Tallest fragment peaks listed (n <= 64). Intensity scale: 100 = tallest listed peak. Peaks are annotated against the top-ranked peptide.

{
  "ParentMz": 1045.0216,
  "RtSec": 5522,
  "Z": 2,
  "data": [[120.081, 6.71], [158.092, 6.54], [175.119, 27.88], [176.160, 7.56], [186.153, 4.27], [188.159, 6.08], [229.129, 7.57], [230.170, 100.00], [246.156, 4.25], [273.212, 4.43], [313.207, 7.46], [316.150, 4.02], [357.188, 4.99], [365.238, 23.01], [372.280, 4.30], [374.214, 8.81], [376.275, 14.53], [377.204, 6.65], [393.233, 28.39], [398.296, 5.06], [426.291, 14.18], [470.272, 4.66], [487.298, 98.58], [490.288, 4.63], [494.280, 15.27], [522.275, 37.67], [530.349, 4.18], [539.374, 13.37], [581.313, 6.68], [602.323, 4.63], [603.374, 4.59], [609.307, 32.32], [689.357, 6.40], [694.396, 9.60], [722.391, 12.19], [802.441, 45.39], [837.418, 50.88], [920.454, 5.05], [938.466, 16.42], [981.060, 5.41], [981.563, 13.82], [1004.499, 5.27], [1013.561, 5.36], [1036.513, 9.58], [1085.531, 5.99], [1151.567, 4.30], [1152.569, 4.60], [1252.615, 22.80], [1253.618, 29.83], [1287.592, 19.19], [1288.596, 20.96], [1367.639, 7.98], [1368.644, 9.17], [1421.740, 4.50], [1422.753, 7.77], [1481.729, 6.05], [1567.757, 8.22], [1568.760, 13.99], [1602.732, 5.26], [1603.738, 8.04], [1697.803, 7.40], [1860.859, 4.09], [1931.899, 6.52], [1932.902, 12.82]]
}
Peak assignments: 175.119 y1, 246.156 y2, 374.214 y4, 487.298 y5, 602.323 y6, 689.357 y7, 802.441 y8, 1004.499 y10, 1151.567 y11, 1252.615 y12, 1367.639 y13, 1567.757 y15, 393.233 b1, 522.275 b2, 609.307 b3, 722.391 b4, 837.418 b5, 938.466 b6, 1085.531 b7, 1287.592 b9, 1602.732 b12, 158.092 y1-NH3, 229.129 y2-NH3, 357.188 y4-NH3, 470.272 y5-NH3, 920.454 b6-H2O, 1697.803 b13-H2O, 365.238 a1, 494.280 a2, 581.313 a3, 694.396 a4, 316.150 int(SID), 120.081 imm F, 230.170 intact tag, 1152.569 y11+i, 1253.618 y12+i, 1288.596 b9+i, 1368.644 y13+i, 1568.760 y15+i, 1603.738 b12+i
Match: [TMT6plex]-YESIDTFSDISDLGAAR [0.99]
Intensity explained: 81%
Backbone bonds with an ion: 14 of 16
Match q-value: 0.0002
Protein: GH16847p (Tbc1d8-9, Q9VP46)
Location: 1033-1049
Species: Drosophila melanogaster
Residues whose order the peaks leave open: S8-D9, G14-A15

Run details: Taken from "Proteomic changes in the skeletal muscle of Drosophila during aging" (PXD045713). Biological source: Drosophila melanogaster. Sample details: run type: fraction series; strain: w1118; material: thorax (skeletal muscle), male; mixed conditions: age 1 week and 8 weeks; fraction: 10. The peptides result from digestion with trypsin. Spectra were recorded on Orbitrap Fusion using HCD fragmentation.